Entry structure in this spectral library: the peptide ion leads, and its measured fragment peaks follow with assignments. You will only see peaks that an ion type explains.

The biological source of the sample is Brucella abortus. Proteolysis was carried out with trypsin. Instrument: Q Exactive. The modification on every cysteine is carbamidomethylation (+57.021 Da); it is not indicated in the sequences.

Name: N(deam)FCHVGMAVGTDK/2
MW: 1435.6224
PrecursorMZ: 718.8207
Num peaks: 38
120.082 7 imm(F)
129.103 21 y1-18
130.087 17 y1-17
133.044 20 imm(C(cam))
147.113 20 y1
209.141 5 int(HV-28)
235.107 14 a2
237.136 5 int(HV)
262.140 22 y2
263.105 5 b2
298.098 17 int(CH)
363.188 14 y3
397.165 5 int(CHV)
402.198 4 y4-18
420.210 45 y4
423.134 15 b3
501.266 4 y5-18
507.757 17 y10^2+
519.280 14 y5
532.200 20 a4
560.195 31 b4
587.772 14 y11^2+
590.312 12 y6
631.269 6 a5
641.261 8 b5-18
659.260 38 b5
661.310 6 y12^2+
710.306 23 p-17^2+
716.276 7 b6
721.359 8 y7
760.369 7 y8-18
778.380 100 y8
847.326 14 b7
877.447 51 y9
918.365 24 b8
1014.512 30 y10
1017.428 15 b9
1174.533 5 y11
Probability correct: 0.99